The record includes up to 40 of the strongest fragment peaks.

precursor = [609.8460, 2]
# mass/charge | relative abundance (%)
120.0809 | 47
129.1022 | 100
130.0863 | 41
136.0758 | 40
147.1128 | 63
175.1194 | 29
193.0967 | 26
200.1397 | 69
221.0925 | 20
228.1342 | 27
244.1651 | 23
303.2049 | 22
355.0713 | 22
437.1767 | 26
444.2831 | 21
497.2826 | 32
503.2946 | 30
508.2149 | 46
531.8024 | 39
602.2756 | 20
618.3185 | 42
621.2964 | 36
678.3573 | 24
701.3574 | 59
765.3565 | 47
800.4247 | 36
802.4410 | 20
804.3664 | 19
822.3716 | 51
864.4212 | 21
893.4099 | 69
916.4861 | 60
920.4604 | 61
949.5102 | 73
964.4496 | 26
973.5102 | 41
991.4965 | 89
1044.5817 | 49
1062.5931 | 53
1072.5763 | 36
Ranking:
1) GVIFDRIN[+0.9840]GVK	fairly high
Elemental formula: C55H91N15O16
Calculated mass: 1217.6768 Da
Precursor mass error: +0.5 ppm
Protein: Prohibitin-1 (PHB1, P40961)
Protein positions: 38-48
Species: Saccharomyces cerevisiae
Fragment assignments: 120.08 is Imm-F | 129.10 is a(2) | 130.09 is y(1)-NH3 | 147.11 is y(1) | 303.20 is y(3) | 531.80 is y(9)²⁺ | 802.44 is y(7) | 916.49 is b(8) | 949.51 is y(8) | 973.51 is b(9) | 1044.58 is y(9)-H2O | 1062.59 is y(9) | 1072.58 is b(10)

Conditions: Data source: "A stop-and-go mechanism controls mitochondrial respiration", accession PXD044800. The sample analysed here came from Saccharomyces cerevisiae. The sample: material: mitochondria. Proteolytic enzyme: trypsin. Instrument used: Orbitrap Exploris 480.